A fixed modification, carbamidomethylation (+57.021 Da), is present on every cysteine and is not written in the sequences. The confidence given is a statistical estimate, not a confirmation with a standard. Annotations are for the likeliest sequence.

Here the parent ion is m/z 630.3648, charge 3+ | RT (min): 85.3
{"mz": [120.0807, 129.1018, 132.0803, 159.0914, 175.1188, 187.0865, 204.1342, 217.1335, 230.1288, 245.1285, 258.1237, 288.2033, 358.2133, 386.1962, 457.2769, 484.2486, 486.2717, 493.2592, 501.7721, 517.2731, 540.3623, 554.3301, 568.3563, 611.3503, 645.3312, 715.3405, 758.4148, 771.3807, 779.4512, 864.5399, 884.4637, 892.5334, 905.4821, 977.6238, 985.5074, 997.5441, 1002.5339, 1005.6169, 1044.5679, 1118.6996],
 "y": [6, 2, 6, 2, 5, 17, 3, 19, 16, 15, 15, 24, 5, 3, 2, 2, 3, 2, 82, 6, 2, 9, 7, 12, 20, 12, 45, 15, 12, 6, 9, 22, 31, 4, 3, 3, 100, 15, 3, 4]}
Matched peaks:
129.1018  y1-H2O
204.1342  y2
386.1962  y8++
457.2769  y5
540.3623  a5
554.3301  y6
568.3563  b5
611.3503  y7
771.3807  y8
779.4512  b8
864.5399  a9
884.4637  y9
892.5334  b9
977.6238  a10
997.5441  y10
1005.6169  b10
1118.6996  b11
Sequence: RGLQIPGGILLCGPPGVGK (99%)
Mods: only the fixed ones; Elemental formula: C84H145N25O22S; Calculated mass: 1888.0717 Da; Matched intensity: 23%; Cleavages seen: 9 of 18; Species: Pisum sativum; Precursor neutral mass: 1888.073 Da
Probable co-eluting peptide: AWPFLQNDLR, 2+, precursor 630.33. Ions: y1 175.1188, b2 258.1237, y2 288.2033, y4 517.2731, y5 645.3312, y6 758.4148, y7 905.4821, y8 1002.5339

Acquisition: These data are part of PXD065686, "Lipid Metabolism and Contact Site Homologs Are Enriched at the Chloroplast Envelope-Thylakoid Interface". organism=Lathyrus oleraceus. The sample: material: chloroplast membrane fraction; extract: sucrose gradient membrane fraction, in-gel tryptic digest. Enzyme used for proteolysis: trypsin. Mass spectrometer: Orbitrap Eclipse.